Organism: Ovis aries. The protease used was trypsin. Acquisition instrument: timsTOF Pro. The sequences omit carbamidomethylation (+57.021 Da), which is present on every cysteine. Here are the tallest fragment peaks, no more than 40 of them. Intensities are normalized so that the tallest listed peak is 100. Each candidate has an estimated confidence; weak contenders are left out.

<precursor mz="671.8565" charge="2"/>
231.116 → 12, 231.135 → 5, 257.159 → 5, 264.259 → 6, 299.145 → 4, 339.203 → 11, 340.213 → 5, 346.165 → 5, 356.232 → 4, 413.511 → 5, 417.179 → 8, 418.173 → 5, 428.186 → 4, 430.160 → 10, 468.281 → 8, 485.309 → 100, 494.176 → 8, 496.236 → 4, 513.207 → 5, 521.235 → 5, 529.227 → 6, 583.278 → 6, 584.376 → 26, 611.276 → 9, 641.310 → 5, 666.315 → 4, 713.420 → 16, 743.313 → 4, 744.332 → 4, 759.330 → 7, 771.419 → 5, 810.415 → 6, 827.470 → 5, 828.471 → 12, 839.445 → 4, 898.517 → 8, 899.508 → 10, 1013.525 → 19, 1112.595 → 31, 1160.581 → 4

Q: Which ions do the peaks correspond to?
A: 231.12 -> b2, 257.16 -> y2-18, 339.20 -> int(PIQ), 417.18 -> int(MVDA), 430.16 -> int(DANE), 468.28 -> y4-17, 485.31 -> y4, 584.38 -> y5, 713.42 -> y6, 759.33 -> b7, 827.47 -> y7, 1013.53 -> y9, 1112.60 -> y10

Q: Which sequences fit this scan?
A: VMVDANEVPIQK
Conf.: almost certain, 99%

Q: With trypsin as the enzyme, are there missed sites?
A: There are none.